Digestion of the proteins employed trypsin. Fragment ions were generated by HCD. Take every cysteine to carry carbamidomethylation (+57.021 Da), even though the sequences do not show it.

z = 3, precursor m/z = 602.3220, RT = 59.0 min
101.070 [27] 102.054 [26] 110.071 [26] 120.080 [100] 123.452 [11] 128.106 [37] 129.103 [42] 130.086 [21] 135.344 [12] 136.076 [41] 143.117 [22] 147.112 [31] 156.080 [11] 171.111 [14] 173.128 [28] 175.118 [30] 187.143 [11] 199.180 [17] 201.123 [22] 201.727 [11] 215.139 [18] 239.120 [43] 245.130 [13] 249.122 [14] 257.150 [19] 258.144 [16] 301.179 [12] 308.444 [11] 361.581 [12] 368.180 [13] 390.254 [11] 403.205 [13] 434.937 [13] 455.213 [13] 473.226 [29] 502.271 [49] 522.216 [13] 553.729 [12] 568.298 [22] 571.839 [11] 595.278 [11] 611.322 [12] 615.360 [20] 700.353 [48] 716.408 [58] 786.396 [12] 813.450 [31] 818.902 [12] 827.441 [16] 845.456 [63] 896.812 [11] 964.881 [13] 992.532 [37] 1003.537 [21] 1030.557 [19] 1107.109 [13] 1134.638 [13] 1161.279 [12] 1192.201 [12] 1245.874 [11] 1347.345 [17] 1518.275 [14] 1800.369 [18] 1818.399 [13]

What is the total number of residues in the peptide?
The peptide has 15 residues.

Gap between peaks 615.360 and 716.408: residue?
The gap equals 101.048 and corresponds to threonine (T), which has a residue mass of 101.048.

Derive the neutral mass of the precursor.
The expression (m/z − 1.00728) × 3 evaluates to 1803.944 Da.

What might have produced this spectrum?
(ac)-LTESLNIFETIVNNR (prob. 99%)

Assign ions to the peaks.
175.12 = y1 | 403.21 = y3 | 502.27 = y4 | 615.36 = y5 | 716.41 = y6 | 845.46 = y7 | 992.53 = y8 | 257.15 = b2 | 473.23 = b4 | 700.35 = b6 | 813.45 = b7 | 827.44 = y7-H2O | 368.18 = b3-H2O | 455.21 = b4-H2O | 568.30 = b5-H2O | 128.11 = a1 | 173.13 = SL-CO internal | 187.14 = TI-CO internal | 201.12 = SL internal | 215.14 = TI internal | 120.08 = imm. F

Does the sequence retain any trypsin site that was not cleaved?
Zero.

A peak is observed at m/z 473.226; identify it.
For m/z 473.226, the assignment is b4: the first 4 residues (LTES), charge 1+.

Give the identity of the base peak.
The signal at m/z 120.080 corresponds to imm. F, namely the immonium ion of phenylalanine.

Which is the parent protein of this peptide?
Guanine nucleotide-binding protein subunit alpha-13 (GNA13, Q14344), residues 265 to 279.